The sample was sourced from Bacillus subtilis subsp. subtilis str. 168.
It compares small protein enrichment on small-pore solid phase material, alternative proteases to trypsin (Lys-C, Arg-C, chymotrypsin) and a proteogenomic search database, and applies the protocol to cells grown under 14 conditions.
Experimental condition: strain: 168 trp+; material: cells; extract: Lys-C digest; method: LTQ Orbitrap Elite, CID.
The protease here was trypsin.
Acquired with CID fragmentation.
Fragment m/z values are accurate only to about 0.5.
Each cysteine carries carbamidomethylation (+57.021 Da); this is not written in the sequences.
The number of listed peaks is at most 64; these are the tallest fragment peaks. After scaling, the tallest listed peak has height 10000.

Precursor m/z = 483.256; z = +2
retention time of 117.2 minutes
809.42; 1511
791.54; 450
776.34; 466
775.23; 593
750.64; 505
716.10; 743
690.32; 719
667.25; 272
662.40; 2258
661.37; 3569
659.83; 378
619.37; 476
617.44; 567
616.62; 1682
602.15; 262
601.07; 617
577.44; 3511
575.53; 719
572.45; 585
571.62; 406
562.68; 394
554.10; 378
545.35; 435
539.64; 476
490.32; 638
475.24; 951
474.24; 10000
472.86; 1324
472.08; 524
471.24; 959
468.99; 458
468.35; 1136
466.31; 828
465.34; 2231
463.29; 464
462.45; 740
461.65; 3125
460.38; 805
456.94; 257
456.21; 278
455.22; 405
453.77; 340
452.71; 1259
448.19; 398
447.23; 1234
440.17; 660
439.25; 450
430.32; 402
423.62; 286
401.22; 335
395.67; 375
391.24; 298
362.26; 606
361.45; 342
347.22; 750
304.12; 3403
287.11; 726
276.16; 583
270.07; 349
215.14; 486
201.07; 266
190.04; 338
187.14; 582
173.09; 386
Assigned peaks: y(3) +ATR = 347.22; y(4) +I = 460.38; y(6) +SD = 662.40; y(7) +F = 809.42; b(2) +[+43.0058]-LF = 304.12; b(3) +S = 391.24; b(5) +DI = 619.37; b(6) +A = 690.32; p-H2O²⁺ = 474.24
Best hit: [+43.0058]-LFSDIATR
How sure: likely, 80%
Could also be: none in contention
Precursor neutral mass: 964.497 Da